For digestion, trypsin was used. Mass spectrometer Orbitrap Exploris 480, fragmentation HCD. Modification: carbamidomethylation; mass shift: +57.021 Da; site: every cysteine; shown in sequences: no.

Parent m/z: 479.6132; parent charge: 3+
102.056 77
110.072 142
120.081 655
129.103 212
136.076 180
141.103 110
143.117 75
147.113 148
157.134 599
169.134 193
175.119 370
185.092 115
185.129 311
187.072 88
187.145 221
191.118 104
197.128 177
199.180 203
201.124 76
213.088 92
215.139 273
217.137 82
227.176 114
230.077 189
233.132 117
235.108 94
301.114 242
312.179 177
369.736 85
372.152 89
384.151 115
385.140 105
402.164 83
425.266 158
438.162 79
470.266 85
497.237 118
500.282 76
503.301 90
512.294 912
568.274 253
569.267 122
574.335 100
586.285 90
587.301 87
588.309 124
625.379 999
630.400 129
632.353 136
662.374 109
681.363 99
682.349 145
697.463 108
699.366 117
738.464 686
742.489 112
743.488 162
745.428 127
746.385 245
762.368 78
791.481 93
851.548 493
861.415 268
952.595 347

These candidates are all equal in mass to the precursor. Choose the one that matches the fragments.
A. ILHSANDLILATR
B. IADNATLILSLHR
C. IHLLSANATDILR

Answer: B (IADNATLILSLHR). Series b and y, matched ions: 3 for A, 13 for B and 2 for C.

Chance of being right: 99%
Ions assigned:
* 175.119 = y1
* 312.179 = y2
* 425.266 = y3
* 512.294 = y4
* 625.379 = y5
* 738.464 = y6
* 369.736 = y6++
* 851.548 = y7
* 952.595 = y8
* 662.374 = y12++
* 185.129 = b2
* 586.285 = b6
* 699.366 = b7
* 568.274 = b6-H2O
* 681.363 = b7-H2O
* 682.349 = b7-NH3
* 157.134 = a2
* 187.072 = int AD
* 187.145 = int TL-CO
* 197.128 = int TL-H2O
* 199.180 = int LI-CO
* 201.124 = int LS
* 215.139 = int TL
* 227.176 = int LI
* 230.077 = int DN
* 301.114 = int ADN
* 372.152 = int ADNA
* 402.164 = int DNAT
* 110.072 = imm H